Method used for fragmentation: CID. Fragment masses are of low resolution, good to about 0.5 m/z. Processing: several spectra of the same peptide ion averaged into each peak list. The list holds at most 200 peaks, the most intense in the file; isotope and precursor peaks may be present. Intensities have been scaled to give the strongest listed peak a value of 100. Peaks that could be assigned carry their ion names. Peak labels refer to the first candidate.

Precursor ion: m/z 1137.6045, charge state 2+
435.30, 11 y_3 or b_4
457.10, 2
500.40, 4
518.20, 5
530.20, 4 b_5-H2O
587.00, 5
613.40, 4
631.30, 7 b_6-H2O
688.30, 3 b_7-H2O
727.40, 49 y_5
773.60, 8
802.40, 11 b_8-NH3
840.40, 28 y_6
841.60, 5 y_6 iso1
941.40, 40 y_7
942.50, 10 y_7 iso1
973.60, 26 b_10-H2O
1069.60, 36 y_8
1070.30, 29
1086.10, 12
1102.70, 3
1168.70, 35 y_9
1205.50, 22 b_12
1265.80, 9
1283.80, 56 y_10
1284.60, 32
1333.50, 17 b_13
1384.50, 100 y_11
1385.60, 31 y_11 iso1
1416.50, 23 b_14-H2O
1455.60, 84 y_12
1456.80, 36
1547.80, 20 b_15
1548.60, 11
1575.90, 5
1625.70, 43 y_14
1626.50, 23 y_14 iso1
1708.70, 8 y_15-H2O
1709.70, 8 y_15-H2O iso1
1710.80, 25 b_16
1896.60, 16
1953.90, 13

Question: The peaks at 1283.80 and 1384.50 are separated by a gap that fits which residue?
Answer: Observed difference: 100.70. Matching residue: threonine (T). Residue mass: 101.05.

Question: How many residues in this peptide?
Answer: A total of 20 residues.

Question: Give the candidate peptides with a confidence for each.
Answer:
- TYLGLTGLATDVQTLYELFR (prob. 99%)

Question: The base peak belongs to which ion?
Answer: The annotation at m/z 1384.50 is y_11, which stands for the last 11 residues (TDVQTLYELFR), charge 1+.

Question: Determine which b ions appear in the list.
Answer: b12, b13, b15 and b16.

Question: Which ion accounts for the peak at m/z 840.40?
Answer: At m/z 840.40 the ion is y_6, which denotes the last 6 residues (LYELFR), charge 1+.